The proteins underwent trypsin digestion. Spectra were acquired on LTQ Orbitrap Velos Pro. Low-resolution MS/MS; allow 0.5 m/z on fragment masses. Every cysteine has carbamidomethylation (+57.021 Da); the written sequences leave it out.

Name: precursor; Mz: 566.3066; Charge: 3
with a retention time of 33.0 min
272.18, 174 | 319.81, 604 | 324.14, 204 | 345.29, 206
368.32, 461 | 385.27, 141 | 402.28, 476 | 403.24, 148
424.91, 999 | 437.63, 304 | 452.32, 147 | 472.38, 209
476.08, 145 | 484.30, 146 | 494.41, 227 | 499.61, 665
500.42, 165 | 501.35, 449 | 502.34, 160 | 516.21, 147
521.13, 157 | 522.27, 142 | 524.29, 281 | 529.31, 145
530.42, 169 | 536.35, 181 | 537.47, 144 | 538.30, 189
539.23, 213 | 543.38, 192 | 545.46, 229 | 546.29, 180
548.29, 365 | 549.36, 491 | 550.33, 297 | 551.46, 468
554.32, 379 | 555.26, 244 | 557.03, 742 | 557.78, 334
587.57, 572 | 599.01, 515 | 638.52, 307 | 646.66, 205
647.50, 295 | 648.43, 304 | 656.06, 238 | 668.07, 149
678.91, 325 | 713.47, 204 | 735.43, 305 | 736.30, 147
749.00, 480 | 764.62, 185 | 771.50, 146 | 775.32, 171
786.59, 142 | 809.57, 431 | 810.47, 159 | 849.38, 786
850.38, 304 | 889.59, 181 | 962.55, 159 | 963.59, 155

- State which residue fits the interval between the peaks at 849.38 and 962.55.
  The difference is 113.17, which corresponds to leucine or isoleucine (L/I), residue mass 113.08.

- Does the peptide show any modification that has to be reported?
  No modification to report.

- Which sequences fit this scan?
    SLADHPIDLPHVIGGR (99%)

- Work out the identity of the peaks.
  272.18: b3
319.81: y6(2+)
385.27: y4-NH3
402.28: y4
403.24: y4 iso1
424.91: y8(2+)
437.63: y12(3+)
484.30: y5-NH3
501.35: y5
502.34: y5 iso1
524.29: b5
587.57: y11(2+)
599.01: b11(2+)
638.52: y6
648.43: b12(2+)
656.06: y12(2+)
713.47: y13(2+)
735.43: y7
736.30: y7 iso1
749.00: y14(2+)
849.38: b8
850.38: b8 iso1
962.55: b9

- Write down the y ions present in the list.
  y4, y5, y6, y7, y8, y11, y12, y13 and y14.

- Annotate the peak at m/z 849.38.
  The signal at m/z 849.38 is annotated b8: the first 8 residues (SLADHPID), charge 1+.

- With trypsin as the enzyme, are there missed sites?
  Count: 0.